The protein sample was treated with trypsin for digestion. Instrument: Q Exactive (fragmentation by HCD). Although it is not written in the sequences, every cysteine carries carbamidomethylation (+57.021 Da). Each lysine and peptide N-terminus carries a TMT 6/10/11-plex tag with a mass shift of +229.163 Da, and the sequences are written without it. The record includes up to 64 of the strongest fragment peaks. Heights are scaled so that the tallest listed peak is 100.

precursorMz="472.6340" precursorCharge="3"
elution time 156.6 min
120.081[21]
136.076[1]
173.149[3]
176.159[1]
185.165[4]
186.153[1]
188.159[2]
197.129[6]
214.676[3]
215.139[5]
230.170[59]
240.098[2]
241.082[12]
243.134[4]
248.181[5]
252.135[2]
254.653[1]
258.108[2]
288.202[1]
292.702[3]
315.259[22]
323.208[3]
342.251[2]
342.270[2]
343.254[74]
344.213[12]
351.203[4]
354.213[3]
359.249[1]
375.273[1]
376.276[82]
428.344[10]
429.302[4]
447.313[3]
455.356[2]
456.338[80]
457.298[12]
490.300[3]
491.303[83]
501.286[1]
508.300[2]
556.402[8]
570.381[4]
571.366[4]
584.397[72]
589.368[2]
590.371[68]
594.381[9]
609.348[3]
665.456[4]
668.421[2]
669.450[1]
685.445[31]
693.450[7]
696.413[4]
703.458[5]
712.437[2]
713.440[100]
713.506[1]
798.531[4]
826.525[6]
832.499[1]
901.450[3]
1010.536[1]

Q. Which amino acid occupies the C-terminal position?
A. K, lysine.

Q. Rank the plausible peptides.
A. LIQEIVDK
Assignment confidence: high

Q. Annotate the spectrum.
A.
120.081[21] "?"
136.076[1] "?"
173.149[3] "?"
176.159[1] "?"
185.165[4] "?"
186.153[1] "?"
188.159[2] "?"
197.129[6] "?"
214.676[3] "?"
215.139[5] "int EI-CO"
230.170[59] "intact tag"
240.098[2] "int QE-H2O"
241.082[12] "?"
243.134[4] "int EI"
248.181[5] "?"
252.135[2] "?"
254.653[1] "?"
258.108[2] "int QE"
288.202[1] "?"
292.702[3] "?"
315.259[22] "a1"
323.208[3] "?"
342.251[2] "?"
342.270[2] "?"
343.254[74] "b1"
344.213[12] "?"
351.203[4] "?"
354.213[3] "?"
359.249[1] "y1-NH3"
375.273[1] "?"
376.276[82] "y1"
428.344[10] "a2"
429.302[4] "?"
447.313[3] "?"
455.356[2] "?"
456.338[80] "b2"
457.298[12] "?"
490.300[3] "?"
491.303[83] "y2"
501.286[1] "?"
508.300[2] "?"
556.402[8] "a3"
570.381[4] "?"
571.366[4] "?"
584.397[72] "b3"
589.368[2] "?"
590.371[68] "y3"
594.381[9] "?"
609.348[3] "?"
665.456[4] "?"
668.421[2] "?"
669.450[1] "?"
685.445[31] "y4-H2O"
693.450[7] "?"
696.413[4] "b4-NH3"
703.458[5] "y4"
712.437[2] "?"
713.440[100] "b4"
713.506[1] "?"
798.531[4] "a5"
826.525[6] "b5"
832.499[1] "y5"
901.450[3] "?"
1010.536[1] "?"

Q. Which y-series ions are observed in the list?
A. y1, y2, y3, y4 and y5.